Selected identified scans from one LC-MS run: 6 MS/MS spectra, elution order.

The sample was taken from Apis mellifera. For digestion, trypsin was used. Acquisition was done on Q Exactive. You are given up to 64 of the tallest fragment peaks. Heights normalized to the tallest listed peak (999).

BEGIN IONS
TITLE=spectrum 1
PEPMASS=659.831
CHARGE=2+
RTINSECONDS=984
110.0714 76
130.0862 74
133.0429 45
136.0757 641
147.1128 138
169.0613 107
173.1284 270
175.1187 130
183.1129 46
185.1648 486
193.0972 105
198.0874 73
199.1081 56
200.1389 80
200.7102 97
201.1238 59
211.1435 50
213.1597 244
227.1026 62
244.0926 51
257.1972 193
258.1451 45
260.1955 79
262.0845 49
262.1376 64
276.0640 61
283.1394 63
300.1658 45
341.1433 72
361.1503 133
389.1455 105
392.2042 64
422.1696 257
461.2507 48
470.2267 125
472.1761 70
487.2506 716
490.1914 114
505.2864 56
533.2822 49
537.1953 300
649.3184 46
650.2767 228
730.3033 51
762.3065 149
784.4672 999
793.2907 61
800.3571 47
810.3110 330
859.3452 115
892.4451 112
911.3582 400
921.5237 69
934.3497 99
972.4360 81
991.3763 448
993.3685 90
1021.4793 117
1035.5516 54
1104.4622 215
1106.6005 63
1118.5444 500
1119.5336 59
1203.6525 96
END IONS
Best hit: TVPEDKMEEIK [90%]
Fragment annotation: 130.0862: y1-NH3, 147.1128: y1, 173.1284: a2, 183.1129: b2-H2O, 201.1238: b2, 260.1955: y2, 649.3184: y5, 892.4451: y7, 1021.4793: y8, 1118.5444: y9
Further peaks fit a co-eluting peptide: EGGYTC(+57.02)LDC(+57.02)DK, charge 2, m/z 659.26; its peaks: 244.0926: b3, 262.1376: y2, 422.1696: y3, 537.1953: y4, 650.2767: y5, 810.3110: y6, 911.3582: y7

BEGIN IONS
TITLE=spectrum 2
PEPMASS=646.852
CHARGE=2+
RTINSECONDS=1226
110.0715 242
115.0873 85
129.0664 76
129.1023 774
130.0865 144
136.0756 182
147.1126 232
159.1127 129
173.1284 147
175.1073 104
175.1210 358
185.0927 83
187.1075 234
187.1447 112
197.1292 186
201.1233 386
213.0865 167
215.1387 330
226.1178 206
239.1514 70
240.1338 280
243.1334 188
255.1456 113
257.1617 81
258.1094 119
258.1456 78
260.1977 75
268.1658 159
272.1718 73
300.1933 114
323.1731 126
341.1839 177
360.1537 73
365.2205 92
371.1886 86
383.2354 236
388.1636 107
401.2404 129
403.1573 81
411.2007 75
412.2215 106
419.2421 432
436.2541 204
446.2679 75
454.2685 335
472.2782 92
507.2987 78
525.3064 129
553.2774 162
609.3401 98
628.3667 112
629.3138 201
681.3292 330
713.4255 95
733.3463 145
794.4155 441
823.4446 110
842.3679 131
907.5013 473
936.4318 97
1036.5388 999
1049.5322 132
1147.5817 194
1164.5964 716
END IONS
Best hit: KQELLQSYQR [99%]
Fragment annotation: 136.0756: immonium Y, 175.1210: y1, 239.1514: b2-H2O, 240.1338: b2-NH3, 257.1617: b2, 553.2774: y4, 681.3292: y5, 794.4155: y6, 907.5013: y7, 1036.5388: y8, 1147.5817: y9-NH3, 1164.5964: y9

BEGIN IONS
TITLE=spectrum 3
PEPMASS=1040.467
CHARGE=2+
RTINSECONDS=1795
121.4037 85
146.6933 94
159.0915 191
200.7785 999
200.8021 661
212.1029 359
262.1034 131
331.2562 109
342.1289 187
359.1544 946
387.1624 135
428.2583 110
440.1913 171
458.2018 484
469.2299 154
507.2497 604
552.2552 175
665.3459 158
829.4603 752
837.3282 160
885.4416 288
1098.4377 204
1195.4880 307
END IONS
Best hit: EAWAIGKEPPPNDDSNPNE [90%]
Fragment annotation: 159.0915: immonium W, 212.1029: internal-PN, 262.1034: y2, 342.1289: y3-NH3, 359.1544: y3, 387.1624: b3, 440.1913: b4-H2O, 458.2018: b4, 885.4416: b8, 1098.4377: y10, 1195.4880: y11

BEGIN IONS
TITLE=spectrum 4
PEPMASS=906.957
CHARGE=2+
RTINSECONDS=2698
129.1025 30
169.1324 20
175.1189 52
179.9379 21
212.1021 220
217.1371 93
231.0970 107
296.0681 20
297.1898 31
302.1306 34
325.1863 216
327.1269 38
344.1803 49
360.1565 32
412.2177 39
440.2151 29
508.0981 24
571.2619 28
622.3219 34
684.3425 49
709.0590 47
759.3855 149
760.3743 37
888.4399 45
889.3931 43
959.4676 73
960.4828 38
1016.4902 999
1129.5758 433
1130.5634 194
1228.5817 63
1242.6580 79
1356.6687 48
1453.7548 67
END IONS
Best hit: IMDPNIIGAEHYNVAR [99%]
Fragment annotation: 175.1189: y1, 212.1021: internal-PN, 217.1371: a2, 325.1863: internal-PNI, 327.1269: internal-DPN, 360.1565: b3, 440.2151: internal-DPNI, 571.2619: b5, 622.3219: y5, 684.3425: b6, 759.3855: y6, 888.4399: y7, 959.4676: y8, 1016.4902: y9, 1129.5758: y10, 1242.6580: y11, 1453.7548: y13

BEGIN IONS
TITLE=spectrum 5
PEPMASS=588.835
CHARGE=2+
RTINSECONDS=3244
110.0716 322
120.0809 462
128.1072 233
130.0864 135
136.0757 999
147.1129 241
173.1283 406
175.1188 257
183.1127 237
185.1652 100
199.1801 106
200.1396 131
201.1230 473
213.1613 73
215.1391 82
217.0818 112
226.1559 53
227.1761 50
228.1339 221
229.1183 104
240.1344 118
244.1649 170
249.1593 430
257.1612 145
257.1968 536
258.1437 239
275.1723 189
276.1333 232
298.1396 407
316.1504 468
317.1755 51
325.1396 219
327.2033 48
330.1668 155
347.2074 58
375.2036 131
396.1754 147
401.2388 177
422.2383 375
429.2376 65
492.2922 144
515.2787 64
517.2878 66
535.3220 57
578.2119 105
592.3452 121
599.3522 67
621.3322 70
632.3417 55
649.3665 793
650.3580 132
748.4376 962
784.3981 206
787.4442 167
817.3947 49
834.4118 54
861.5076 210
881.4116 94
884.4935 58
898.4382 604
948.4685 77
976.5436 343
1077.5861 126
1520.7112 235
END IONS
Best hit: VTDIVGGLFQK [99%]
Fragment annotation: 120.0809: immonium F, 130.0864: y1-NH3, 147.1129: y1, 173.1283: a2, 183.1127: b2-H2O, 185.1652: internal-IV-CO, 201.1230: b2, 213.1613: internal-IV, 217.0818: internal-TD, 228.1339: internal-GGL, 229.1183: internal-DI, 257.1612: y2-H2O, 258.1437: y2-NH3, 275.1723: y2, 276.1333: internal-FQ, 298.1396: b3-H2O, 316.1504: b3, 327.2033: internal-IVGG, 330.1668: internal-TDI, 375.2036: internal-GGLF, 401.2388: a4, 422.2383: y3, 429.2376: b4, 535.3220: y4, 592.3452: y5, 632.3417: y6-NH3, 649.3665: y6, 748.4376: y7, 861.5076: y8, 884.4935: b9-H2O, 976.5436: y9, 1077.5861: y10

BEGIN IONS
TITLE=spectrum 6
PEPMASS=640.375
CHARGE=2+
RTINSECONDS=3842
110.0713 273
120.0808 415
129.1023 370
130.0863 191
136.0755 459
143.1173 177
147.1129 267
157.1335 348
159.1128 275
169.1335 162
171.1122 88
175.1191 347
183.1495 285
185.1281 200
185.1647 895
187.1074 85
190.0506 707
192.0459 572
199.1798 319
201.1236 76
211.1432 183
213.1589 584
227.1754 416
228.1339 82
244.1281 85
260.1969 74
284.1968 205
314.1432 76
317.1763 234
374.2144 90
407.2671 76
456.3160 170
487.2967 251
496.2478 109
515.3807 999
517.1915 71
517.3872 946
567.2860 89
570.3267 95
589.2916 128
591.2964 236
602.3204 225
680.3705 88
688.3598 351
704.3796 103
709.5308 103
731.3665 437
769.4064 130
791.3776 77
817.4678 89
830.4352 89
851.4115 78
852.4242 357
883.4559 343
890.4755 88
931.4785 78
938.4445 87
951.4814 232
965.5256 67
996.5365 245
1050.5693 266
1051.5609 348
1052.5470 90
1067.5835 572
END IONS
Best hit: IVALNAQYFLK [99%]
Fragment annotation: 120.0808: immonium F, 129.1023: y1-H2O, 130.0863: y1-NH3, 136.0755: immonium Y, 147.1129: y1, 185.1647: a2, 213.1589: b2, 260.1969: y2, 284.1968: b3, 314.1432: internal-NAQ, 407.2671: y3, 570.3267: y4, 883.4559: y7, 996.5365: y8, 1050.5693: y9-NH3, 1067.5835: y9